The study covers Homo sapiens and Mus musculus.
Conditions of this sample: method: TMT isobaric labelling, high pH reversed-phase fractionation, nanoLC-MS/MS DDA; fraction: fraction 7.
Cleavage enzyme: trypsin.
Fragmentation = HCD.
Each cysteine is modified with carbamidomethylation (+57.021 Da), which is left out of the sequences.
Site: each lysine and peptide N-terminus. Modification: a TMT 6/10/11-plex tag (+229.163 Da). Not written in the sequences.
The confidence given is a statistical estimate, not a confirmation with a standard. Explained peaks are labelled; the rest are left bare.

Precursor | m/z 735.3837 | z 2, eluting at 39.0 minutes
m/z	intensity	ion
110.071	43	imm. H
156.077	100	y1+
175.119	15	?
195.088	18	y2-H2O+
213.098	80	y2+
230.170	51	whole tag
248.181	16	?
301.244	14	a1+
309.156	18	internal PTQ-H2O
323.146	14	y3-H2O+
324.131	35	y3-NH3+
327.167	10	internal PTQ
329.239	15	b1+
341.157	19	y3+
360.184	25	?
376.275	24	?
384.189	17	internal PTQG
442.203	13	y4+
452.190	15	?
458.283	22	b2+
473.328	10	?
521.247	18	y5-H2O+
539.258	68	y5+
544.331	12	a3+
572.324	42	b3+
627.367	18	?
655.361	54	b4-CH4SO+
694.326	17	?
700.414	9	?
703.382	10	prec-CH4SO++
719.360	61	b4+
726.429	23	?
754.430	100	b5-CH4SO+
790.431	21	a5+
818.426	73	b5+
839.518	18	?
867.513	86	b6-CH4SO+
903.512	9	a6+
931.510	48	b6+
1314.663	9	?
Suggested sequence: VENM(ox)VIPTQGH
Match confidence: very strong
Could also be: none close
Chemical formula: C60[13C]4H105N16[15N]O20S | Theoretical neutral mass: 1468.7547 Da | Share of listed intensity explained: 84% | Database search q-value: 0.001